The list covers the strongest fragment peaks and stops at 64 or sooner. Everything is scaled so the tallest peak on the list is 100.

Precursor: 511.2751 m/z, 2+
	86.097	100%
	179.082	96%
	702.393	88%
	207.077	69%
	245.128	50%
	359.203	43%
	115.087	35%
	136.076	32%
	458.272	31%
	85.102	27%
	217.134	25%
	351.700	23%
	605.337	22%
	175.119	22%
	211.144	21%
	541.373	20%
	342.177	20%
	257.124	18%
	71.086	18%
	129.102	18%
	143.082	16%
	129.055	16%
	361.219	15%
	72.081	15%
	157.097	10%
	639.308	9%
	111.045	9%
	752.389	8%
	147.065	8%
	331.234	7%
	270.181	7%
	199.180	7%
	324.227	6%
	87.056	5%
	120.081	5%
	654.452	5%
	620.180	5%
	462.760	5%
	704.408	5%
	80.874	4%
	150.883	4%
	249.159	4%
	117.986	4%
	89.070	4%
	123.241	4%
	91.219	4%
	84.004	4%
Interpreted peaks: 175.119 [y1+], 359.203 [y3+], 458.272 [y4+], 605.337 [y5+], 702.393 [y6+], 351.700 [y6++], 207.077 [b1+], 342.177 [y3-NH3+], 179.082 [a1+], 211.144 [LP internal], 217.134 [PF-CO internal], 245.128 [PF internal], 72.081 [V immonium], 86.097 [L/I immonium], 120.081 [F immonium], 136.076 [Y immonium]
Sequences that fit: {"(carb)-YLPFVPSR": 0.99}
Elemental formula: C49H72N12O12 | Calculated mass: 1020.5393 Da | Mass error: -3.5 ppm | Explained intensity: 68% | Protein: Fibromodulin (FMOD, Q06828) | Neutral mass: 1020.536 Da

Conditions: The material is from Homo sapiens. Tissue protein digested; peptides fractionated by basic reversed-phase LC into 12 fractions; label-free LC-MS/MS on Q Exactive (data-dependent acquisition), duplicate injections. Conditions of this sample: material: lung tissue; clinical group: lung squamous cell carcinoma tumor; method: label-free LC-MS/MS, Q Exactive, basic reversed-phase fractionation; fraction: bRPLC fraction 08. Digestion was done with trypsin. The data were collected using HCD fragmentation.